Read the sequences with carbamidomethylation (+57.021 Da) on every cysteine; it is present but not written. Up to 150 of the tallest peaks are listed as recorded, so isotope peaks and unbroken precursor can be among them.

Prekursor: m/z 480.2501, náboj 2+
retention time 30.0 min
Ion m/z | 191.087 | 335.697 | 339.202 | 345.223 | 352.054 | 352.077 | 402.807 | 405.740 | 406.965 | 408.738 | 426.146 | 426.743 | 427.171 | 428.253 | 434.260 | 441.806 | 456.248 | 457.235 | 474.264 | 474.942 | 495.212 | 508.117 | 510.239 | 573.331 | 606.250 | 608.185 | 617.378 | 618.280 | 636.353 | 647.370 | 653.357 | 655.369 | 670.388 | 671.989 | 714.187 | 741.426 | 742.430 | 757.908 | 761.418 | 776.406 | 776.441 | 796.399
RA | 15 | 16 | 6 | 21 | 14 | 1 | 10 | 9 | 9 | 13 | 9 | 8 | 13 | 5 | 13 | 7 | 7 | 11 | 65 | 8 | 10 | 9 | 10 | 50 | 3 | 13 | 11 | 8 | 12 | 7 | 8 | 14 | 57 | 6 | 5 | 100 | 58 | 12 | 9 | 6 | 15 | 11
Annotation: 191.087 -> a2; 335.697 -> y6^2; 345.223 -> y3; 456.248 -> y4-H2O; 457.235 -> y4-NH3; 474.264 -> y4; 573.331 -> y5; 653.357 -> y6-NH3; 670.388 -> y6; 741.426 -> y7; 742.430 -> y7 iso1
Putative IDs: {"SMAPVEGLR": "99%"}
Chemical formula: C40H70N12O13S; Monoisotopic mass: 958.4906 Da; Mass error: -5.2 ppm; Explained intensity: 59%; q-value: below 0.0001; Protein's organism: Bos taurus; Observed mass: 958.486 Da; Order not fixed by the main ion series: S1-M2, G7-R9

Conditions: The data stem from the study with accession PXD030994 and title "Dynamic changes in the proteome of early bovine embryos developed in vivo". Biological source: Bos taurus. Sample details: strain: Holstein (donor dams); material: pooled embryos; setting: developed in vivo; time: 8-12 cell stage. Proteins were subjected to digestion with trypsin. Data were collected on timsTOF Pro.